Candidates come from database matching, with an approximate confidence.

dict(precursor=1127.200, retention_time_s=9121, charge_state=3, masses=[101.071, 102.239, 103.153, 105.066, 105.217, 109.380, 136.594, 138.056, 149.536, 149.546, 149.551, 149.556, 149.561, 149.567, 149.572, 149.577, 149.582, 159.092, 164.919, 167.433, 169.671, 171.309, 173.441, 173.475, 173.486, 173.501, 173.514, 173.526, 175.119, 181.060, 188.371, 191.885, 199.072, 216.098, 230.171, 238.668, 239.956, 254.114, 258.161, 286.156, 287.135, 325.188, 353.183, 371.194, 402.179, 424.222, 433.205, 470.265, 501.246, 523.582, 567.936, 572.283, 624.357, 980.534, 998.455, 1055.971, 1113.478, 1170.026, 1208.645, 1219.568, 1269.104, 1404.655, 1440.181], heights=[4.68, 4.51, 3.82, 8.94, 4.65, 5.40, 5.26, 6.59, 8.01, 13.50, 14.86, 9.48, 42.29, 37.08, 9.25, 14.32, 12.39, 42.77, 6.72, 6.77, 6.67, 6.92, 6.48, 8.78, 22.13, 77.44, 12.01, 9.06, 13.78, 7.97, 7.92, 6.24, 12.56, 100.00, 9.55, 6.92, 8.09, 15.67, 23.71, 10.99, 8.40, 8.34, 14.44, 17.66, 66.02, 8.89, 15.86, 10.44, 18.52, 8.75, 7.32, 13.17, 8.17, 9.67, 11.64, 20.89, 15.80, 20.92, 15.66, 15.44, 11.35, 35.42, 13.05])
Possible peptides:
1. SQWVAPSSVVLDDEGQNEDDVEK(tmtpro)DEER, 99%
Molecular formula: C135[13C]7H220N36[15N]2O57; Theoretical neutral mass: 3378.5660 Da; Bonds covered: 14 of 26; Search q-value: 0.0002; Protein match: Exosome complex exonuclease RRP44 (Dis3, Q9CSH3); Residues: 300-326
Labelled peaks:
y1: 175.119
y3: 433.205
y5: 980.534
y7: 1208.645
y14^2: 998.455
y15^2: 1055.971
y16^2: 1113.478
y17^2: 1170.026
y18^2: 1219.568
y19^2: 1269.104
y22^2: 1404.655
y23^2: 1440.181
b2: 216.098
b3: 402.179
b4: 501.246
b5: 572.283
y2-NH3: 287.135
b2-NH3: 199.072
internal-WV-CO: 258.161
internal-WV: 286.156
internal-PSSV: 371.194
internal-PSSVV: 470.265
Q immonium: 101.071
W immonium: 159.092

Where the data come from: Species sampled: Mus musculus. Digestion enzyme: trypsin. The instrument in this experiment was Orbitrap Fusion; ions were fragmented by HCD.